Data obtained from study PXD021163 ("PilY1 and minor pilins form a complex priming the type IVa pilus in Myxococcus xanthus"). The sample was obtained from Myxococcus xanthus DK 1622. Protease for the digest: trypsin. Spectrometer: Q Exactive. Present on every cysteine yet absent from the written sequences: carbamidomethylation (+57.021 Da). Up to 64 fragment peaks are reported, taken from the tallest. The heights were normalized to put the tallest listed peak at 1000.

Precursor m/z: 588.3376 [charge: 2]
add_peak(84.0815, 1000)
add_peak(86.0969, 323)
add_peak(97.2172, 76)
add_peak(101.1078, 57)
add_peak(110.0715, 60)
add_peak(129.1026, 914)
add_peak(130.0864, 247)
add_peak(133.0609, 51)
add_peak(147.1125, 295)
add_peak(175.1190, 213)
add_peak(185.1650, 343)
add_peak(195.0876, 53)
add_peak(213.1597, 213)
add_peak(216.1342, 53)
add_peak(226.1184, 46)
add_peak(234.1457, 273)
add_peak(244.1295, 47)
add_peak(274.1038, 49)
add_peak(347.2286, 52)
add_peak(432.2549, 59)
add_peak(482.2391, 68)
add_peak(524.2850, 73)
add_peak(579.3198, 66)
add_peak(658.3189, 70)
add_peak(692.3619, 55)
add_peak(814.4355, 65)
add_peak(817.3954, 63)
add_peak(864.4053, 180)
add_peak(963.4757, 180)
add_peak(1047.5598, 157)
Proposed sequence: KSQDKLELSK
Reliability: very high, 99%
Modified residues: none
Elemental formula: C50H90N14O18
Monoisotopic mass: 1174.6558 Da
Mass error: +4.2 ppm
Matched intensity: 65%
Bond coverage: 5 of 9
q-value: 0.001
From protein: Large ribosomal subunit protein bL33A (rpmG1, Q1D7V0)
Protein positions: 29-38
Protein's organism: Myxococcus xanthus
Identified fragments: 84.0815 immonium K-NH3, 86.0969 immonium L/I, 101.1078 a1, 129.1026 y1-H2O, 130.0864 y1-NH3, 147.1125 y1, 216.1342 b2, 234.1457 y2, 347.2286 y3, 524.2850 y9(2+), 579.3198 precursor-H2O(2+), 1047.5598 y9